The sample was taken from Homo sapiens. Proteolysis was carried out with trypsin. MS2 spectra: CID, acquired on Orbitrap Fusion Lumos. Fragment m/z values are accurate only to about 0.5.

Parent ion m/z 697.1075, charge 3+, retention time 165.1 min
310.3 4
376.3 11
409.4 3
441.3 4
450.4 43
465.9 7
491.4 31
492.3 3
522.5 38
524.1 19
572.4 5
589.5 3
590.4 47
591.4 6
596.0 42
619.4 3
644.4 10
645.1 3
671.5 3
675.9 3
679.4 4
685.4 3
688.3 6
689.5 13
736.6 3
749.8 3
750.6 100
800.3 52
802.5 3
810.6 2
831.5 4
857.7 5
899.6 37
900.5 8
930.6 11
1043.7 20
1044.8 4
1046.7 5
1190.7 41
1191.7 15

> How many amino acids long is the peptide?
Its length is 14 residues.

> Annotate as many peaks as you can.
b11(2+)	750.6
b12(2+)	800.3
y3	590.4
y6(2+)	450.4
b8(2+)	596.0
b8	1190.7
b7(2+)	522.5
y6	899.6
y2	491.4
b7	1043.7
y7(2+)	524.1
b8+i	1191.7
y4	689.5
y1	376.3
b6	930.6
b9(2+)	644.4
y6+i	900.5
y3+i	591.4
y7	1046.7
y3-H2O	572.4
b13(2+)	857.7
b7+i	1044.8
b5	831.5
y5	802.5
y4-H2O	671.5
y2+i	492.3

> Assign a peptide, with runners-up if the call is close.
(tmt)-ILFLDVLFPLVVDK(tmt)
ID confidence: 99%

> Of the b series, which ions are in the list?
b5, b6, b7, b8, b9, b11, b12 and b13.